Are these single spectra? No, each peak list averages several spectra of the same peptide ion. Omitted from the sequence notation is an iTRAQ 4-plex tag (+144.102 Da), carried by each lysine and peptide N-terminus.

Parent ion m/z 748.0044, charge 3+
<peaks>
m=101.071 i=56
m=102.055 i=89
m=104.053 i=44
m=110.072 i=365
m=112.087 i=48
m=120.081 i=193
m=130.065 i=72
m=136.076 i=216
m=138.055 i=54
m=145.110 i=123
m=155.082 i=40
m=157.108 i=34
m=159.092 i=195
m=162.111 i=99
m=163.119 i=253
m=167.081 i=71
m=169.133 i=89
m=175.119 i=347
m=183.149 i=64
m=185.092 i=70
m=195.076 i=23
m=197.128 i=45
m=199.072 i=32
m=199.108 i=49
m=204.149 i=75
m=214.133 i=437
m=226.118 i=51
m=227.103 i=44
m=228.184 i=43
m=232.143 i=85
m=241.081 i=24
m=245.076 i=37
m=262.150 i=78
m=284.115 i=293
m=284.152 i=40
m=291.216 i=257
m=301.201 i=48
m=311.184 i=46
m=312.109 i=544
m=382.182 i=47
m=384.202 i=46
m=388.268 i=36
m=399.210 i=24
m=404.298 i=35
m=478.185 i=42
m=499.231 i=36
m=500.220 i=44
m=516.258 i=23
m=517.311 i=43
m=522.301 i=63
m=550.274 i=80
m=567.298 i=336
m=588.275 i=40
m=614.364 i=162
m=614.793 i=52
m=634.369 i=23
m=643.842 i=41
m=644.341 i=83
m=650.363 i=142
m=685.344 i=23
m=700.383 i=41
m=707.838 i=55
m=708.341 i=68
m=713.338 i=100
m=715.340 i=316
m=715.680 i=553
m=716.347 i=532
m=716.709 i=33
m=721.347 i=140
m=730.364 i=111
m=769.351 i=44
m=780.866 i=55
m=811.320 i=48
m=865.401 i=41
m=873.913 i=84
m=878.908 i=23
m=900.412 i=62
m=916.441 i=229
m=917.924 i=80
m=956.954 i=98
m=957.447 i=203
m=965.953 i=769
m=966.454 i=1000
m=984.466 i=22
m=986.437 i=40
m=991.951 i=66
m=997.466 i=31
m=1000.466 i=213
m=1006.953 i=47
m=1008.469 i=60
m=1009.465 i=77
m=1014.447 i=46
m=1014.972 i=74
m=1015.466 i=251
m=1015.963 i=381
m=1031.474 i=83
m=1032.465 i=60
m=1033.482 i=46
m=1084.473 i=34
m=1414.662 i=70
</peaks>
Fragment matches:
102.055 imm(E)
110.072 imm(H)
112.087 imm(R-NH3)
120.081 imm(F)
136.076 imm(Y)
145.110 cleaved tag
157.108 y1-H2O
159.092 imm(W)
167.081 int PS-H2O
175.119 y1
185.092 int PS
199.108 int EP-CO
227.103 int EP
262.150 y2
284.115 a1
284.152 y5++
311.184 b2-H3PO4
312.109 b1
382.182 y3-NH3
399.210 y3
478.185 b3-H2O
500.220 int PSWE
516.258 int PFRD
550.274 y5-NH3
567.298 y5
614.793 b9-H3PO4++
707.838 b10-H3PO4++
708.341 b10-H3PO4++ isotope
713.338 b5-H3PO4
715.340 precursor-H3PO4+++
715.680 precursor-H3PO4+++ isotope
716.347 y11++
730.364 y6
780.866 y12++
811.320 b5
865.401 y13-NH3++
873.913 y13++
916.441 y7
956.954 y15-H2O++
957.447 b7-H3PO4
965.953 y15++
966.454 y15++ isotope
1014.447 y8-NH3
1031.474 y8
1032.465 y8 isotope
1033.482 y8 2nd isotope
1414.662 b10-H3PO4
Plausible peptides:
1. S[+79.9663]PSWEPFRDWYPAHSR [firm, 99%]
Chemical formula: C98[13C]3H137N27[15N]O29P; Calculated monoisotopic mass: 2240.9915 Da; Share of listed intensity explained: 65%; Protein: Heat shock protein beta-1 (Hspb1, P14602); Protein positions: 13-28

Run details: Sample: Mus musculus. Fragment ions were generated by HCD.